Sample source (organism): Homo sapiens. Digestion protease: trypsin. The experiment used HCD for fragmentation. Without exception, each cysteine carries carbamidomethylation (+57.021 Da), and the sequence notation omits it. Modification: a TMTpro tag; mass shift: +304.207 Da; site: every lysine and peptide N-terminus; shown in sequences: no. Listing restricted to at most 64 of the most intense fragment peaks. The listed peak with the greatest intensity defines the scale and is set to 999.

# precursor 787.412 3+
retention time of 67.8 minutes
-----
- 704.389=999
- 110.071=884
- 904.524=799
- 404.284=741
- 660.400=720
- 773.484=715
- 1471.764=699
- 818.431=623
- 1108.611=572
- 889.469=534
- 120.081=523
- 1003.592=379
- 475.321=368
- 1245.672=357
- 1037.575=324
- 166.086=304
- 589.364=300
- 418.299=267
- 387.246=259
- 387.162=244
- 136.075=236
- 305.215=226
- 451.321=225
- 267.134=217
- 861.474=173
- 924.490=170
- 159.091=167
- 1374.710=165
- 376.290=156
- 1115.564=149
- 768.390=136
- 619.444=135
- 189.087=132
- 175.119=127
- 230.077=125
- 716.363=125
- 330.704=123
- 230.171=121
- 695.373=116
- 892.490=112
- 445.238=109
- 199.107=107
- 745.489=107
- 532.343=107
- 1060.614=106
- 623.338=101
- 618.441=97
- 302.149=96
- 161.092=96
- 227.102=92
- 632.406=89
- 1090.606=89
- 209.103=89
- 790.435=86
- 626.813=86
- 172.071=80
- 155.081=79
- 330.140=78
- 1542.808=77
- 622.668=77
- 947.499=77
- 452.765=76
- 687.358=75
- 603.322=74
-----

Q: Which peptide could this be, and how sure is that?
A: VANDNAPEHALRPGFLSTF 99%

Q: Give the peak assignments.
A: imm. H (110.071); imm. F (120.081); int PG (155.081); int ST-CO (161.092); y1 (166.086); int ST (189.087); int PE-CO (199.107); int HA (209.103); int PE (227.102); int ND (230.077); y2 (267.134); int PGF (302.149); whole tag (305.215); a1 (376.290); b1 (404.284); b2 (475.321); b3 (589.364); y11²⁺ (623.338); b9²⁺ (626.813); b4-NH3 (687.358); b4 (704.389); y7 (768.390); a5 (790.435); b5 (818.431); a6 (861.474); b6 (889.469); y8 (924.490); b15²⁺ (947.499); y9 (1037.575); y10-H2O (1090.606); y10 (1108.611); b8 (1115.564); y11 (1245.672); y12 (1374.710); y13 (1471.764); y14 (1542.808)

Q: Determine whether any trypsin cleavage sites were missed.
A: Zero missed sites.

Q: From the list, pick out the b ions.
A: b1, b2, b3, b4, b5, b6, b8, b9 and b15.

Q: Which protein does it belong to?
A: Ragulator complex protein LAMTOR3 (LAMTOR3, Q9UHA4), residues 35 to 53.